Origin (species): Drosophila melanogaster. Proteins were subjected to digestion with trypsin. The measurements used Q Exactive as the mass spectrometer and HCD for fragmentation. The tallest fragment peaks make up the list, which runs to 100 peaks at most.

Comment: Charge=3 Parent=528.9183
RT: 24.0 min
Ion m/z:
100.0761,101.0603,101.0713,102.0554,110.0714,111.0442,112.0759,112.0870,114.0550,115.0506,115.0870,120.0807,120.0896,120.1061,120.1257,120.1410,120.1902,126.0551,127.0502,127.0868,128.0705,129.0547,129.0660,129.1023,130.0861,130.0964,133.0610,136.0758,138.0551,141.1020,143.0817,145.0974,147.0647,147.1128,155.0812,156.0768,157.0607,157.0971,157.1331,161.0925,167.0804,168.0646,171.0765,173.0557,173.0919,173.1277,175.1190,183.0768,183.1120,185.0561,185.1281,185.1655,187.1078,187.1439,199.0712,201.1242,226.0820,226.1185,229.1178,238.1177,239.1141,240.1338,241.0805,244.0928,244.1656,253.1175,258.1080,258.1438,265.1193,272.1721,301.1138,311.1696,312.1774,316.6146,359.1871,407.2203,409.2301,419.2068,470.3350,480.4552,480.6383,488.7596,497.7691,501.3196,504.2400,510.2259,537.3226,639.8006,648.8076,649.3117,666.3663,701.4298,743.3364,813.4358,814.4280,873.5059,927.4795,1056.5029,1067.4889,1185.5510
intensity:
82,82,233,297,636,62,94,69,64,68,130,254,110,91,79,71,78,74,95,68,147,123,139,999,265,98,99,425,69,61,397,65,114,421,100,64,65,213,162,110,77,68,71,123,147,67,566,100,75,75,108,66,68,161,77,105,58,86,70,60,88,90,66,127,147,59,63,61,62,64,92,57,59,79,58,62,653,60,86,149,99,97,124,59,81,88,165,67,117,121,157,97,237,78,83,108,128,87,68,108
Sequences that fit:
  VGDQEENFEKPHR, 99%
Mods: none | Formula: C67H101N21O24 | Error: +0.1 ppm | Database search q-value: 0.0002 | Protein match: DNA-directed RNA polymerase II subunit RPB2 (Polr2B, P08266) | Location: 824-836 | Neutral mass: 1583.733 Da
Peak labels:
175.1190,y1 +R
312.1774,y2 +H
409.2301,y3 +P
537.3226,y4 +K
666.3663,y5 +E
813.4358,y6 +F
407.2203,y6²⁺
927.4795,y7 +N
1185.5510,y9 +EE
743.3364,y12²⁺ +GDQ
157.0971,b2 +VG
648.8076,y10-NH3²⁺
129.1023,a2
301.1138,GDQ internal
101.0713,immonium Q
102.0554,immonium E
110.0714,immonium H
112.0870,immonium R-NH3
120.0807,immonium F
649.3117,y10-NH3²⁺+i